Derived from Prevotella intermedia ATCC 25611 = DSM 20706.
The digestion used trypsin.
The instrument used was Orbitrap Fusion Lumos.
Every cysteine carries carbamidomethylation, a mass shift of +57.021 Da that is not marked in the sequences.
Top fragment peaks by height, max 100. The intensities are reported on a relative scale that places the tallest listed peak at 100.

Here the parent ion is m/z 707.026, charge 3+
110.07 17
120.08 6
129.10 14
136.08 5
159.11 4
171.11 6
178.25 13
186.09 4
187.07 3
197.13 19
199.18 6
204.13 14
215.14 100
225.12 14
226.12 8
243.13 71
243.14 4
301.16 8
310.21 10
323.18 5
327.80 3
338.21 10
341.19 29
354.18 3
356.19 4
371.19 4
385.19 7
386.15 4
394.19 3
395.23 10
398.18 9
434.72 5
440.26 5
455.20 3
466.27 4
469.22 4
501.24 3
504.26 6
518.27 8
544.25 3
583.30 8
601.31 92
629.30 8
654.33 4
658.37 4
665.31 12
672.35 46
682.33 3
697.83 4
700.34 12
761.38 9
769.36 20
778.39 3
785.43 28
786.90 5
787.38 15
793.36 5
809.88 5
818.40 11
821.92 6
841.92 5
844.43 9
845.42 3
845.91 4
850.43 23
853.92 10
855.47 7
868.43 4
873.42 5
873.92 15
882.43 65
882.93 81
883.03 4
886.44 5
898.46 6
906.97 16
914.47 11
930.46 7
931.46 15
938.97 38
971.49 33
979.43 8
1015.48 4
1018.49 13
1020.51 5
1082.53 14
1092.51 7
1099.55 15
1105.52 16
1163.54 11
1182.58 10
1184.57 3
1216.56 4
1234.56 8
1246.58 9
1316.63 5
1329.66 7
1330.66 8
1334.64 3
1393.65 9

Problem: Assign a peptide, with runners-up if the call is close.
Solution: ELIGANKFM[+15.9949]QGELAPYHGK [99%]

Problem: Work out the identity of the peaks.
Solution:
* 110.07 = immonium H
* 120.08 = immonium F
* 129.10 = y_1-H2O
* 136.08 = immonium Y
* 171.11 = internal IG
* 186.09 = internal AN
* 187.07 = internal GE
* 204.13 = y_2
* 215.14 = a_2
* 225.12 = b_2-H2O
* 243.13 = b_2
* 243.14 = internal NK
* 301.16 = y_5++
* 323.18 = y_3-H2O
* 338.21 = b_3-H2O
* 341.19 = y_3
* 356.19 = internal IGAN
* 371.19 = internal GELA
* 395.23 = b_4-H2O
* 398.18 = internal PYH
* 455.20 = internal PYHG
* 466.27 = b_5-H2O
* 469.22 = internal APYH
* 504.26 = y_4
* 601.31 = y_5
* 672.35 = y_6
* 761.38 = y_13++
* 785.43 = y_7
* 809.88 = y_14-NH3++
* 818.40 = y_14++
* 821.92 = y_15-CH4SO++
* 850.43 = y_16-CH4SO++
* 853.92 = y_15++
* 855.47 = b_8-H2O
* 873.42 = y_16-H2O++
* 873.92 = y_16-NH3++
* 882.43 = y_16++
* 882.93 = y_16++ isotope
* 906.97 = y_17-CH4SO++
* 914.47 = y_8
* 930.46 = y_17-NH3++
* 938.97 = y_17++
* 971.49 = y_9
* 1020.51 = b_9
* 1082.53 = y_10-NH3
* 1099.55 = y_10
* 1182.58 = y_11-CH4SO
* 1246.58 = y_11
* 1316.63 = b_12-H2O
* 1329.66 = y_12-CH4SO
* 1330.66 = y_12-CH4SO isotope
* 1334.64 = b_12
* 1393.65 = y_12
Probable co-eluting peptide: HTFSGVASVESSSGEAFHVGK [z=3] - y_4 440.26, b_6 629.30, b_7 700.34, b_8 787.38, y_8 844.43, b_9 886.44, y_9 931.46, b_10 1015.48, y_10 1018.49, y_11 1105.52, y_12 1234.56